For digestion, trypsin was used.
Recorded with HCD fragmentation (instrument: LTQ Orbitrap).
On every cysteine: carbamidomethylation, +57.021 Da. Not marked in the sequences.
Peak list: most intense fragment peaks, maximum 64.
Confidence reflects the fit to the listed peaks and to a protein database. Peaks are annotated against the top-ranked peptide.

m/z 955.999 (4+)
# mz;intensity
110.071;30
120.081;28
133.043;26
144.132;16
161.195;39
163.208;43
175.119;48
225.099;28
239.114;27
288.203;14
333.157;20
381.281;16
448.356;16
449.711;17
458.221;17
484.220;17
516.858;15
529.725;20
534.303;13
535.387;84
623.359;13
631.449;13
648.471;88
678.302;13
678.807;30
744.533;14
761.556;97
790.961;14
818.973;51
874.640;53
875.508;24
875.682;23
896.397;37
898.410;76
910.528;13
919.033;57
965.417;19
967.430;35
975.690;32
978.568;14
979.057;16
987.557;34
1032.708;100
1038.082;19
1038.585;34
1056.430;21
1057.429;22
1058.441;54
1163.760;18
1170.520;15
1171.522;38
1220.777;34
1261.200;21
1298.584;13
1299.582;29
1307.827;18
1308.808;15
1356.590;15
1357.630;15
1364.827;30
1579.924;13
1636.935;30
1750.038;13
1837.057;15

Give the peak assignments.
y1	175.119
y2	288.203
y3	448.356
y4	535.387
y5	648.471
y6	761.556
y6(2+)	381.281
y7	874.640
y8	975.690
y9	1032.708
y9(2+)	516.858
y10	1163.760
y11	1220.777
y13	1364.827
y16	1579.924
y17	1636.935
y17(2+)	818.973
y18	1750.038
y18(2+)	875.508
y19	1837.057
y19(2+)	919.033
y20(2+)	987.557
y21(2+)	1038.082
y5-NH3	631.449
y6-NH3	744.533
y19-NH3(2+)	910.528
y20-H2O(2+)	978.568
y20-NH3(2+)	979.057
internal HS	225.099
internal TH	239.114
internal QGF	333.157
Imm-H	110.071
Imm-F	120.081
Imm-C(cam)	133.043
y21(2+) M+1	1038.585

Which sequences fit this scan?
[Dimethyl:2H(4)]-K[Dimethyl:2H(4)]ESESCDCLQGFQLTHSLGGGTGSGMGTLLISK[Dimethyl:2H(4)]IR, very likely, 90%